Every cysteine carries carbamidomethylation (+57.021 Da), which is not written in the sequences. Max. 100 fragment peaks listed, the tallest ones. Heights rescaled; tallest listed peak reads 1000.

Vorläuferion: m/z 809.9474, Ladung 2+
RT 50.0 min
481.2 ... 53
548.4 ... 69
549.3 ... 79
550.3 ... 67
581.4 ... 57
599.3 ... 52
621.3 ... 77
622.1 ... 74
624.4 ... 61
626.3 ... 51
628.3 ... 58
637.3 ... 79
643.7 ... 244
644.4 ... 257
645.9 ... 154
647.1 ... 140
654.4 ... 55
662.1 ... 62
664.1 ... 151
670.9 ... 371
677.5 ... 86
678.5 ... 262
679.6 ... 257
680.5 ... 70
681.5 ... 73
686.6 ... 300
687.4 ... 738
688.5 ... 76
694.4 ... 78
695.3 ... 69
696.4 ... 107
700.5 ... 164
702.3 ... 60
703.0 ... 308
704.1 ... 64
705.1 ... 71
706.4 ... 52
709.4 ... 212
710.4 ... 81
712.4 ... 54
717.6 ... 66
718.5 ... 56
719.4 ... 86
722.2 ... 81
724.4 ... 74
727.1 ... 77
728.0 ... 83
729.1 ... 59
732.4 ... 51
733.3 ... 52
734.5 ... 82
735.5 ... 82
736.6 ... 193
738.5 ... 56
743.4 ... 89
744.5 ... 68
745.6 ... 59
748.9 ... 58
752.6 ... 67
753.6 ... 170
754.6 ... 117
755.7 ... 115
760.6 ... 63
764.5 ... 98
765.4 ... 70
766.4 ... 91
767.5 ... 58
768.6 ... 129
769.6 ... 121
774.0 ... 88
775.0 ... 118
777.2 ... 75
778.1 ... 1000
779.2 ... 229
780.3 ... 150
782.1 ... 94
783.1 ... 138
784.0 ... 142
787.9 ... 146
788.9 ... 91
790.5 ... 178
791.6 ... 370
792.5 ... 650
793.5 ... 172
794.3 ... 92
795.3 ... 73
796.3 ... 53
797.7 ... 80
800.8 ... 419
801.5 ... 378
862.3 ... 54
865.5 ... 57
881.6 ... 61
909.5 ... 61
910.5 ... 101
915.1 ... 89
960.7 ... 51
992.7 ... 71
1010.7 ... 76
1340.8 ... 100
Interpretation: TLPRIKVTTSQDM[Oxidation]L, 99%
Theoretical neutral mass: 1617.8760 Da | Error: +2.6 ppm | Intensity explained: 15% | Cleavages seen: 6 of 13 | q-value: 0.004 | Protein match: Plasma protease C1 inhibitor (SERPING1, P05155) | Location: 397-410 | Protein's organism: Homo sapiens | Neutral mass: 1617.880 Da
Fragment ions: {"y8": 910.5, "y12 2+": 703.0, "b5": 581.4, "b6": 709.4, "b8": 909.5, "b9": 1010.7, "b12": 1340.8, "b12 2+": 670.9, "b7-H2O": 790.5, "b9-H2O": 992.7, "a6": 681.5, "p-H2O 2+": 800.8}

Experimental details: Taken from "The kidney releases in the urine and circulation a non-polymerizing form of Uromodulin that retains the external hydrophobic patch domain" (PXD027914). organism=Homo sapiens. Experimental condition: method: Orbitrap Fusion Lumos, chymotrypsin digest, CID. The peptides come from proteins digested with chymotrypsin. Fragmentation was carried out by CID. Fragment tolerance: 0.5 m/z.